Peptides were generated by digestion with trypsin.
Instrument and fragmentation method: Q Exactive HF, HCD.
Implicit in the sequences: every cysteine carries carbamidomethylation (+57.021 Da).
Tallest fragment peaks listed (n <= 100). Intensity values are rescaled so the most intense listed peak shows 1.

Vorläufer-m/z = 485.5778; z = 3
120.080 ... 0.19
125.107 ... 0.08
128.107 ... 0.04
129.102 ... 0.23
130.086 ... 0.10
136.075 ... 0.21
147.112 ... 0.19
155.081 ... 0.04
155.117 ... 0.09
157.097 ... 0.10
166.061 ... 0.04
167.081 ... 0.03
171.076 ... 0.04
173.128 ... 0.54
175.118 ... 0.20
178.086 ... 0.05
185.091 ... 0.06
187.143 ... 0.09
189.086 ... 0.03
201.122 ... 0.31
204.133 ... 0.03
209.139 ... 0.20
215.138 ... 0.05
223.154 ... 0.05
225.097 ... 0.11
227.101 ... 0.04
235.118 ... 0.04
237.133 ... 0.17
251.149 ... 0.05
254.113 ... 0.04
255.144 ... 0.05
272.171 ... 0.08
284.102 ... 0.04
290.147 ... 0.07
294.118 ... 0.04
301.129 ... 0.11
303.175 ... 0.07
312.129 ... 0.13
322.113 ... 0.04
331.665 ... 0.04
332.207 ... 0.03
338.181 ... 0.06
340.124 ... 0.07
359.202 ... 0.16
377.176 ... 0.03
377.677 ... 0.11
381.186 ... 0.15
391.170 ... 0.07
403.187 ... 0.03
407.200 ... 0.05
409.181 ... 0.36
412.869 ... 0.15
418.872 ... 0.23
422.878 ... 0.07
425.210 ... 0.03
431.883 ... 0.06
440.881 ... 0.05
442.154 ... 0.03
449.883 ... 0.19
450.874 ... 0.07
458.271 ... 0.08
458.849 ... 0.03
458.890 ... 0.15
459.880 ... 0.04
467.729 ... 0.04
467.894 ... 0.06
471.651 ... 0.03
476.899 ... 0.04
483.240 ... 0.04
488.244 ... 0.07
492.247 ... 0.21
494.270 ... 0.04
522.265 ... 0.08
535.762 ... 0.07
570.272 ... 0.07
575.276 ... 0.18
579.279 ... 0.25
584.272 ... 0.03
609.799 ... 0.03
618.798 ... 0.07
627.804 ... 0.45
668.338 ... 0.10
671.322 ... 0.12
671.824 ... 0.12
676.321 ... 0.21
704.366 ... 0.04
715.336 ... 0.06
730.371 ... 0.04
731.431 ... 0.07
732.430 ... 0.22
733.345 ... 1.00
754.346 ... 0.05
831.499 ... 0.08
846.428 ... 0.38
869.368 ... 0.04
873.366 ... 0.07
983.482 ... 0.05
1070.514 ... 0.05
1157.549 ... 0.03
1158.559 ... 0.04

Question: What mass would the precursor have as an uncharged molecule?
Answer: By the relation M = (m/z − 1.00728) × 3, M is 1453.712 Da.

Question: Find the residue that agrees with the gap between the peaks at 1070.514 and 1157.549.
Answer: Spacing 87.035 -> serine (S), residue mass 87.032.

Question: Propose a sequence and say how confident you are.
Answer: LSPSSHIGTSESPR
Reliability: 0.99

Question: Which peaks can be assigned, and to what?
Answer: 157.10 (SP-28 internal), 167.08 (SP-18 internal), 171.08 (TS-18 internal), 173.13 (a2), 175.12 (y1), 185.09 (SP internal), 189.09 (TS internal), 201.12 (b2), 223.15 (HI-28 internal), 225.10 (SH internal), 251.15 (HI internal), 255.14 (y2-17), 272.17 (y2), 294.12 (SSH-18 internal), 312.13 (SSH internal), 338.18 (SHI internal), 359.20 (y3), 409.18 (PSSH internal), 418.87 (y12^3), 425.21 (SSHI internal), 483.24 (y9-18^2), 488.24 (y4), 492.25 (y9^2), 522.27 (PSSHI internal), 535.76 (y10^2), 570.27 (y11-18^2), 575.28 (y5), 579.28 (y11^2), 618.80 (y12-18^2), 627.80 (y12^2), 671.32 (y13^2), 671.82 (y13^2+i), 676.32 (y6), 704.37 (b7-18), 715.34 (y7-18), 733.35 (y7), 846.43 (y8), 983.48 (y9), 1070.51 (y10), 1157.55 (y11), 1158.56 (y11+i)